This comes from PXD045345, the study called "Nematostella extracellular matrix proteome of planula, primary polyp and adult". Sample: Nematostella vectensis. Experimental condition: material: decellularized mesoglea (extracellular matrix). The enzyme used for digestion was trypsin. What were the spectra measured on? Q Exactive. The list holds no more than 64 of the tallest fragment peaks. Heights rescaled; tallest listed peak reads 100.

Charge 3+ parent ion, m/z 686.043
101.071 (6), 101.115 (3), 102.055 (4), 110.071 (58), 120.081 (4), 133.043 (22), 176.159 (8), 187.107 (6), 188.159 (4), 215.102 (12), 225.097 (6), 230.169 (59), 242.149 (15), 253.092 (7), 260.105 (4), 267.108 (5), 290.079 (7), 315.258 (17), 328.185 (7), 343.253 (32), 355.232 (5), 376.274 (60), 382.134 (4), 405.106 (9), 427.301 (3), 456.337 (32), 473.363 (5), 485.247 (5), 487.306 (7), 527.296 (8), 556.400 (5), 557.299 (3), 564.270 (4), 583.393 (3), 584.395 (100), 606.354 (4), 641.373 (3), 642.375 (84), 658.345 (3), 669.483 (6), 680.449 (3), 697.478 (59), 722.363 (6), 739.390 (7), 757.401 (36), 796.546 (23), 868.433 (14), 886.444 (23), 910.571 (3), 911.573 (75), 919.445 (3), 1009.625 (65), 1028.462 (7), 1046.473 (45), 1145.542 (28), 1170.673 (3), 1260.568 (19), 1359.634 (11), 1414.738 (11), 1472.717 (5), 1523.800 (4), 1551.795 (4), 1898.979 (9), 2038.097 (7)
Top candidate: [TMT6plex]-ILQIVDVC[Carbamidomethyl]EDHEK[TMT6plex] [near certain, 99%]
Modified residues: a TMT 6/10/11-plex tag on the N-terminus, carbamidomethylation on C8 and a TMT 6/10/11-plex tag on K13
Intensity explained: 86%
Cleavages seen: 12 of 12
Source protein: RNA helicase (NEMVEDRAFT_v1g114611, A7SDX5)
Protein positions: 277-289
Taxon: Nematostella vectensis
Neutral mass: 2055.107 Da
Order not shown by the fragments: none
Annotated peaks: 101.071 = imm Q; 102.055 = imm E; 110.071 = imm H; 133.043 = imm C(cam); 187.107 = int. VD-CO; 215.102 = int. VD; 225.097 = int. DH-CO; 230.169 = intact tag; 242.149 = int. LQ; 253.092 = int. DH; 260.105 = int. VC[Carbamidomethyl]; 267.108 = int. HE; 290.079 = int. C[Carbamidomethyl]E; 315.258 = a1; 328.185 = int. IVD; 343.253 = b1; 355.232 = int. LQI; 376.274 = y1; 382.134 = int. EDH; 405.106 = int. C[Carbamidomethyl]ED; 456.337 = b2; 487.306 = y2-H2O; 556.400 = a3; 564.270 = y7-H2O++; 584.395 = b3; 642.375 = y3; 669.483 = a4; 680.449 = b4-NH3; 697.478 = b4; 739.390 = y4-H2O; 757.401 = y4; 796.546 = b5; 868.433 = y5-H2O; 886.444 = y5; 911.573 = b6; 1028.462 = y6-H2O; 1046.473 = y6; 1145.542 = y7; 1170.673 = b8; 1260.568 = y8; 1359.634 = y9; 1414.738 = b10; 1472.717 = y10; 1523.800 = a11; 1551.795 = b11